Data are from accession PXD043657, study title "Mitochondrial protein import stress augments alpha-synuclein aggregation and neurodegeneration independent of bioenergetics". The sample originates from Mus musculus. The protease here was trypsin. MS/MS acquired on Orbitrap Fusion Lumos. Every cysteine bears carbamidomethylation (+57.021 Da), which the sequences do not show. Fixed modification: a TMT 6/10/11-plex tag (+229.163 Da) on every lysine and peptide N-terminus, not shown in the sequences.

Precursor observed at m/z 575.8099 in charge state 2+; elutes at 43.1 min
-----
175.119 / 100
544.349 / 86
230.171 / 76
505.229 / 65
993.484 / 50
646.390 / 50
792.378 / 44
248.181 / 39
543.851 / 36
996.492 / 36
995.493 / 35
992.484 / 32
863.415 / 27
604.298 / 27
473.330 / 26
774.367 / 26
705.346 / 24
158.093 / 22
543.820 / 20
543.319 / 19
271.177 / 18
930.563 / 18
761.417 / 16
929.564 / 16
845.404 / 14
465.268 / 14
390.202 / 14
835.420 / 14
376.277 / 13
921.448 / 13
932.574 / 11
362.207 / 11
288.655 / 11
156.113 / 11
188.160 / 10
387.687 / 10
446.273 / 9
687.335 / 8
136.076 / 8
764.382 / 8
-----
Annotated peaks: 175.119 (y1) | 446.273 (y4) | 646.390 (y6) | 761.417 (y7) | 390.202 (b1) | 505.229 (b2) | 604.298 (b3) | 705.346 (b4) | 792.378 (b5) | 863.415 (b6) | 158.093 (y1-NH3) | 271.177 (y2-NH3) | 687.335 (b4-H2O) | 774.367 (b5-H2O) | 845.404 (b6-H2O) | 362.207 (a1) | 764.382 (a5) | 835.420 (a6) | 230.171 (cleaved tag)
Hits: {"CDVTSALR": "confident"}
Matched intensity: 53%
Organism: Mus musculus
Measured neutral mass: 1149.605 Da
Residues whose order the peaks leave open: none